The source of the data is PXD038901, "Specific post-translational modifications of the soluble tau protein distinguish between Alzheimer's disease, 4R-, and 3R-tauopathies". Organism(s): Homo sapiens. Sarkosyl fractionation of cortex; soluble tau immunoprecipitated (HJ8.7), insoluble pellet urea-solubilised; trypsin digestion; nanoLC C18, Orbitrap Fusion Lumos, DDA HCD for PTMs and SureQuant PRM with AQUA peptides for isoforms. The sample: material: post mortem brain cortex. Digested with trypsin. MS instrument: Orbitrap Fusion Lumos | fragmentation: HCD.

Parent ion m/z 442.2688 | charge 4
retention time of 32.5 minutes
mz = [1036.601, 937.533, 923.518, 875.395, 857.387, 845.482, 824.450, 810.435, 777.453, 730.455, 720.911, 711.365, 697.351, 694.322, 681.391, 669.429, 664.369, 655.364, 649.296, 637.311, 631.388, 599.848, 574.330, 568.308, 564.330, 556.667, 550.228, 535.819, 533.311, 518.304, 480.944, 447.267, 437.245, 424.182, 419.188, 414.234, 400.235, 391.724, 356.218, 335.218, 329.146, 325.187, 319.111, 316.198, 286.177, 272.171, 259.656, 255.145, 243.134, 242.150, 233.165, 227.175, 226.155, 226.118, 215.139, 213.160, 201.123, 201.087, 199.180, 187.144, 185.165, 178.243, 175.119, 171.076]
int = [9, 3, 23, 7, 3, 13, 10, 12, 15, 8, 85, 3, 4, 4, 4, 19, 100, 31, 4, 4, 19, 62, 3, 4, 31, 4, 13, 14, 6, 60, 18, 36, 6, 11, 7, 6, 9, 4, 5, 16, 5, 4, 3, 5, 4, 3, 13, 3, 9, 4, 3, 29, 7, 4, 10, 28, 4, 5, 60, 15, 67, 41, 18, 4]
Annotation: y(1) = 175.119; y(4) = 447.267; y(5) = 518.304; y(5)++ = 259.656; y(6) = 631.388; y(6)++ = 316.198; y(7) = 730.455; y(8) = 845.482; y(10)++ = 535.819; y(11)++ = 564.330; y(12)++ = 599.848; y(12)+++ = 400.235; y(13)++ = 664.369; y(14)++ = 720.911; y(14)+++ = 480.944; y(15)++ = 777.453; b(2) = 213.160; b(10) = 1036.601; y(13)-H2O++ = 655.364; a(2) = 185.165; internal LL-CO = 199.180; internal EA = 201.087; internal LE-CO = 215.139; internal AGP = 226.118; internal PK = 226.155; internal LL = 227.175; internal LAG = 242.150; internal LE = 243.134; internal LLE = 356.218
Candidate sequences: {"VLLLEAGPKDVLAGSKR": "secure, 99%"}
Mods: none
Intensity explained: 74%
Bonds covered: 12 of 16
Protein: Choline dehydrogenase, mitochondrial (CHDH, Q8NE62)
Protein's organism: Homo sapiens
Measured neutral mass: 1765.046 Da
Order taken from the database: V1-L2, P8-K9, G14-K16